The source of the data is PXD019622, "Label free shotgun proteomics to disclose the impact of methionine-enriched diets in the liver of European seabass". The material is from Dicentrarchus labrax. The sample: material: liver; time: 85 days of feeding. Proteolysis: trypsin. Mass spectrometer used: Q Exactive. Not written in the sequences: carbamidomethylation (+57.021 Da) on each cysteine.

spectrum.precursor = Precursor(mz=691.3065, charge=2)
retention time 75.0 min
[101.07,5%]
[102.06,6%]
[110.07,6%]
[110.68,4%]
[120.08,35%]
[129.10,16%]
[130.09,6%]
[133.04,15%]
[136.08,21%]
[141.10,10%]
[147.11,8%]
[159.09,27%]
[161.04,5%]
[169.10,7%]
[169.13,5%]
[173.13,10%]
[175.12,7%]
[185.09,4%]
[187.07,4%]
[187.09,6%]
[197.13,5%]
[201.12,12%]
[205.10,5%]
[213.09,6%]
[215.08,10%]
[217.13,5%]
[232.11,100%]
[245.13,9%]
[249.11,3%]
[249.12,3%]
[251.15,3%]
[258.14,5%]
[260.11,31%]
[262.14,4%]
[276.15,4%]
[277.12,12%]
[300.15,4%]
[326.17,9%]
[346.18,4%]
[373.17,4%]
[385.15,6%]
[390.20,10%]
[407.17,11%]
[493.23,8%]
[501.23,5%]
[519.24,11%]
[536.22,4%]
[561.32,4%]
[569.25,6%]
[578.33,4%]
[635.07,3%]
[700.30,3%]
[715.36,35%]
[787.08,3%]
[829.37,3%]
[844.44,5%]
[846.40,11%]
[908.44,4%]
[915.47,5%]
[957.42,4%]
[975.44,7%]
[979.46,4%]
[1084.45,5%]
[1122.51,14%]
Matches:
1. CVFEMPVENEK (90%)
Mods: only the fixed ones | Molecular formula: C59H92N14O20S2 | Precursor error: -5.0 ppm | Backbone bonds with an ion: 8 of 10 | Species: Dicentrarchus labrax
What each peak is:
[101.07,5%] (unassigned)
[102.06,6%] (imm(E))
[110.07,6%] (unassigned)
[110.68,4%] (unassigned)
[120.08,35%] (imm(F))
[129.10,16%] (y1-H2O)
[130.09,6%] (y1-NH3)
[133.04,15%] (a1)
[136.08,21%] (unassigned)
[141.10,10%] (unassigned)
[147.11,8%] (y1)
[159.09,27%] (unassigned)
[161.04,5%] (unassigned)
[169.10,7%] (unassigned)
[169.13,5%] (int(PV-CO))
[173.13,10%] (unassigned)
[175.12,7%] (unassigned)
[185.09,4%] (unassigned)
[187.07,4%] (unassigned)
[187.09,6%] (unassigned)
[197.13,5%] (int(PV))
[201.12,12%] (unassigned)
[205.10,5%] (unassigned)
[213.09,6%] (unassigned)
[215.08,10%] (unassigned)
[217.13,5%] (unassigned)
[232.11,100%] (a2)
[245.13,9%] (unassigned)
[249.11,3%] (unassigned)
[249.12,3%] (int(FE-CO))
[251.15,3%] (unassigned)
[258.14,5%] (y2-H2O)
[260.11,31%] (b2)
[262.14,4%] (unassigned)
[276.15,4%] (y2)
[277.12,12%] (int(FE))
[300.15,4%] (unassigned)
[326.17,9%] (int(PVE))
[346.18,4%] (unassigned)
[373.17,4%] (y3-NH3)
[385.15,6%] (unassigned)
[390.20,10%] (y3)
[407.17,11%] (b3)
[493.23,8%] (unassigned)
[501.23,5%] (y4-H2O)
[519.24,11%] (y4)
[536.22,4%] (b4)
[561.32,4%] (unassigned)
[569.25,6%] (int(PVENE))
[578.33,4%] (unassigned)
[635.07,3%] (unassigned)
[700.30,3%] (unassigned)
[715.36,35%] (y6)
[787.08,3%] (unassigned)
[829.37,3%] (y7-NH3)
[844.44,5%] (unassigned)
[846.40,11%] (y7)
[908.44,4%] (unassigned)
[915.47,5%] (unassigned)
[957.42,4%] (y8-H2O)
[975.44,7%] (y8)
[979.46,4%] (unassigned)
[1084.45,5%] (unassigned)
[1122.51,14%] (y9)